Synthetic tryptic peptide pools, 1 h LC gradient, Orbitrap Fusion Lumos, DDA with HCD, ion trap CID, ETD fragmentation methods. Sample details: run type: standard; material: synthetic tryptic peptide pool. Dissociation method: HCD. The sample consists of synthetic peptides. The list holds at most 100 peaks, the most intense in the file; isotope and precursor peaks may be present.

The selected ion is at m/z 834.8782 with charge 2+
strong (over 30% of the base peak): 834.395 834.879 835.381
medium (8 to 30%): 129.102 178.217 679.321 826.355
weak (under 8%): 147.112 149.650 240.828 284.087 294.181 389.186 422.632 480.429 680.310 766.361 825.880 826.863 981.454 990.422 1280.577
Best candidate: KMEGQNSQSPQC[Carbamidomethyl]FK
Match confidence: 90%
Modified residues: carbamidomethylation on C12
Molecular formula: C68H109N21O24S2
Precursor error: +1.4 ppm
Explained intensity: 77%
Backbone bonds with an ion: 6 of 13
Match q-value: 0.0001
Ion assignments: y(1) (147.112), y(2) (294.181), y(5) (679.321), y(6) (766.361), y(8) (981.454), y(11) (1280.577), b(3) (389.186), b(9) (990.422), y(1)-H2O (129.102), precursor-H2O 2+ (825.880), precursor-NH3 2+ (826.355), precursor 2+ (834.879), precursor-NH3 2+ isotope (826.863), precursor 2+ isotope (835.381)